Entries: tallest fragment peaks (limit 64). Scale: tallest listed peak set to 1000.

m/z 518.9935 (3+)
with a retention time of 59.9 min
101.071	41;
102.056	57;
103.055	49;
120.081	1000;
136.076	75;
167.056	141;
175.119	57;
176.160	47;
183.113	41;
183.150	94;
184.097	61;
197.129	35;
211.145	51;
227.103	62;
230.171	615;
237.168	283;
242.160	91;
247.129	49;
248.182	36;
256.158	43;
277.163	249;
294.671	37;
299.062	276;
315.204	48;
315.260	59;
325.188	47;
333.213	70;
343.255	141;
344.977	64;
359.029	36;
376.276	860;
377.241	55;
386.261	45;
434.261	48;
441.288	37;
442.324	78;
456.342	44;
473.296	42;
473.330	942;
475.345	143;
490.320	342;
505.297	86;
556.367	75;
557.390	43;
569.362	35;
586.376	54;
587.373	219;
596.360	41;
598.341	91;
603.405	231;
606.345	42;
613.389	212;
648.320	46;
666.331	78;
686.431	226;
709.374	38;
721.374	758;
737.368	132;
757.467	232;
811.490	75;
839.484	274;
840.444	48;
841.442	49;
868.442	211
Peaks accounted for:
  376.276 y1+ +K(tmt)
  490.320 y2+ +N
  603.405 y3+ +L
  343.255 b1+ +(tmt)-I
  442.324 b2+ +V
  556.367 b3+ +N
  613.389 b4+ +G
  839.484 b6+ +PE
  473.296 y2-NH3+
  586.376 y3-NH3+
  596.360 b4-NH3+
  315.260 a1+
  811.490 a6+
  102.056 imm E
  230.171 intact tag
Possible peptides: {"(tmt)-IVNGPEILNK(tmt)": "secure"}
PTMs: a TMT 6/10/11-plex tag on the N-terminus and a TMT 6/10/11-plex tag on K10 | Molecular formula: C65[13C]8H125N15[15N]2O19 | Error: +2.6 ppm | Matched intensity: 32% | Bond coverage: 8 of 9 | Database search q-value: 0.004 | Source protein: Vesicle-fusing ATPase (NSF, A0A669C9J1) | Residues: 271-280 | Organism: Oreochromis niloticus | Measured neutral mass: 1553.959 Da

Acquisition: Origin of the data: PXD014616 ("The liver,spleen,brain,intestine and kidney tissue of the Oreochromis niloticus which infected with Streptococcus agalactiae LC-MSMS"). The sample analysed here came from Oreochromis niloticus niloticus. Nile tilapia were infected with a virulent Streptococcus agalactiae strain (HN016) or its attenuated passage-derived strain (YM001), alongside uninfected controls, to study how the pathogen causes acute meningitis. Host tissues were analysed by TMT-labelled quantitative proteomics with high-pH peptide fractionation. Protein digestion was performed with trypsin. Mass spectrometer Q Exactive, fragmentation HCD.